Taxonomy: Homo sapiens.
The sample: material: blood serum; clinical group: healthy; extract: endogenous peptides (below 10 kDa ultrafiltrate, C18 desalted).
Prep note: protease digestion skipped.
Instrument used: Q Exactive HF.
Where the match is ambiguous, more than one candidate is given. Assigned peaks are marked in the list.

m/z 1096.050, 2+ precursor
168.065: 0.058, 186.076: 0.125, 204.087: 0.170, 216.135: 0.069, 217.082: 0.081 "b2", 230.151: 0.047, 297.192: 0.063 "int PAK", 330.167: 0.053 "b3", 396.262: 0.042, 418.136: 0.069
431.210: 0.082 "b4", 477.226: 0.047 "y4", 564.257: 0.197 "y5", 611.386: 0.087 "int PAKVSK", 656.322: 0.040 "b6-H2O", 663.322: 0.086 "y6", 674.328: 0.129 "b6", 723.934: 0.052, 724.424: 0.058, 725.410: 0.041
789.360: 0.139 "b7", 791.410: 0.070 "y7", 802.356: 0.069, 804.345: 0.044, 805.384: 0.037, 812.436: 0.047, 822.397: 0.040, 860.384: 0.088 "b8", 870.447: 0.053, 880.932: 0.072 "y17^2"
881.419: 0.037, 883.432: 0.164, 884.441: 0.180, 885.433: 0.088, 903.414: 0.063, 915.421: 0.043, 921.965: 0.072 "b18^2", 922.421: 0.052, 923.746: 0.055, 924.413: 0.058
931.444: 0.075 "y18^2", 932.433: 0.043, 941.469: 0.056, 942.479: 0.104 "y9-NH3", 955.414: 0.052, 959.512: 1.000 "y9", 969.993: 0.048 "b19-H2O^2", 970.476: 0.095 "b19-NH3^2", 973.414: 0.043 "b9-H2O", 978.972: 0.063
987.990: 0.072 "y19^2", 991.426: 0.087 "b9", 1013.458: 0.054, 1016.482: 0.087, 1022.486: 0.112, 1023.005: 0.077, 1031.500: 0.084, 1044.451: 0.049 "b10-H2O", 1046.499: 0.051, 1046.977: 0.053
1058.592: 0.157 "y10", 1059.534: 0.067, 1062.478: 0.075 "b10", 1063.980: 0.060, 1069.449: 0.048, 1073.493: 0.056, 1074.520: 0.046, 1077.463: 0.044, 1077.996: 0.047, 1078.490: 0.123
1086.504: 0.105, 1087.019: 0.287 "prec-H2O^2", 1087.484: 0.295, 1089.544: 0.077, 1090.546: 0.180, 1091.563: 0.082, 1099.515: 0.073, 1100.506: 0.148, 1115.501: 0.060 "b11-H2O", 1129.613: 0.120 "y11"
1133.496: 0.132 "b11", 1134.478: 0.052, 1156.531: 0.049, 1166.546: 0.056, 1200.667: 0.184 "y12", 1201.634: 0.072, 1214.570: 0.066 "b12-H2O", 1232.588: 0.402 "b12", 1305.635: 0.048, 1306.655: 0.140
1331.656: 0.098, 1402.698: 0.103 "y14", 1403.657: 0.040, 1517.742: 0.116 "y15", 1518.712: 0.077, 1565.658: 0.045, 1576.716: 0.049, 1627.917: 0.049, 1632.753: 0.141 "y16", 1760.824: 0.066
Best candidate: SELTKDDAMAAVPAKVSKNSE
ID confidence: 99%
Modifications: none
Formula: C91H155N25O35S
Calculated mass: 2190.0838 Da
Bonds covered: 16 of 20
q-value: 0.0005
Organism: Homo sapiens
Observed mass: 2190.085 Da